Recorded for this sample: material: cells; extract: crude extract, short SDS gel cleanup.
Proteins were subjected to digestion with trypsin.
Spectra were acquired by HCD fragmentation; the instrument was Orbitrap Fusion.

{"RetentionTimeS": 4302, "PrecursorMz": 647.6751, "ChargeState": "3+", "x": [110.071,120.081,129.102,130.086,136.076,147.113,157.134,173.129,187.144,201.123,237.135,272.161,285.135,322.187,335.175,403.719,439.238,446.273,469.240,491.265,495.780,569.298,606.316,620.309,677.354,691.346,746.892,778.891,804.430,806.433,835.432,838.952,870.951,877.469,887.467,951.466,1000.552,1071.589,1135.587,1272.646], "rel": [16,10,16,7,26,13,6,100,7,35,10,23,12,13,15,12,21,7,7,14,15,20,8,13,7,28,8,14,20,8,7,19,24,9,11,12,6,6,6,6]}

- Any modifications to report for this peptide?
  Yes, the following: oxidation on M10.

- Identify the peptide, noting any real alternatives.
  1. SIALHFHALM[Oxidation]IAEGVGMK	very high

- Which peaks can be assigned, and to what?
  147.113 [y1], 335.175 [y3], 491.265 [y5], 620.309 [y6], 691.346 [y7], 804.430 [y8], 951.466 [y9], 1135.587 [y11], 1272.646 [y12], 778.891 [y14++], 835.432 [y15++], 870.951 [y16++], 201.123 [b2], 272.161 [b3], 806.433 [b7], 403.719 [b7++], 877.469 [b8], 439.238 [b8++], 495.780 [b9++], 569.298 [b10++], 129.102 [y1-H2O], 130.086 [y1-NH3], 887.467 [y9-CH4SO], 1000.552 [y10-CH4SO], 1071.589 [y11-CH4SO], 746.892 [y14-CH4SO++], 838.952 [y16-CH4SO++], 173.129 [a2], 285.135 [HF internal], 322.187 [ALH internal], 110.071 [immonium H], 120.081 [immonium F]

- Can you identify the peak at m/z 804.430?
  That peak, m/z 804.430, is y8: the last 8 residues (IAEGVGMK), charge 1+.